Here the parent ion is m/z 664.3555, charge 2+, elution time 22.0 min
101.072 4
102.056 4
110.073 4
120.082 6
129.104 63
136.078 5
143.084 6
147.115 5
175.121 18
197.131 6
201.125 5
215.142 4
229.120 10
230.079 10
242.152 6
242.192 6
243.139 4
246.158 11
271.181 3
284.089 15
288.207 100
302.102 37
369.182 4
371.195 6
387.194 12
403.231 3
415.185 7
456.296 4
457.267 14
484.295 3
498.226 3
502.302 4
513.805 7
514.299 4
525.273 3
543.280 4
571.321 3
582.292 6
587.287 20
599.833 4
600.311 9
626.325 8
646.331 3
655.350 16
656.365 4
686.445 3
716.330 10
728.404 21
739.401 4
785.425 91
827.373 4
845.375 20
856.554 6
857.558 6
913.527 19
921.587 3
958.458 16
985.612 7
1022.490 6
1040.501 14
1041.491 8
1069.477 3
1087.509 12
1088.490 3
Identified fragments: y1 +R = 175.121, y2 +I = 288.207, y3 +D = 403.231, y4 +V = 502.302, y6 +PE = 728.404, y7 +G = 785.425, y8 +K = 913.527, y8^2 = 457.267, y9^2 +L = 513.805, y10^2 +D = 571.321, y11^2 +G = 599.833, b3 +EGD = 302.102, b4 +L = 415.185, b5 +K = 543.280, b6 +G = 600.311, b10 = 1040.501, y2-17 = 271.181, y4-18 = 484.295, b3-18 = 284.089, b5-18 = 525.273, b6-18 = 582.292, b10-18 = 1022.490, a1 = 102.056, a4 = 387.194, parent-18^2 = 655.350, internal DL-28 = 201.125, internal DL = 229.120
Peptide call: EGDLKGPEVDIR
ID confidence: 99%
Modified residues: none
Chemical formula: C56H94N16O21
Matched intensity: 59%
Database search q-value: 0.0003
Source protein: Neuroblast differentiation-associated protein AHNAK (AHNAK, Q09666)
Neutral mass: 1326.696 Da
Termini: one end was not made by the enzyme
Stretches of unproven order: P7-E8

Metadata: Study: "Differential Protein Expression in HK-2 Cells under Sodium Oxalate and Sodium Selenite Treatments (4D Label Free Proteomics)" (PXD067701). Sample source (organism): Homo sapiens. Cleavage enzyme: trypsin. MS instrument: Q Exactive | fragmentation: HCD.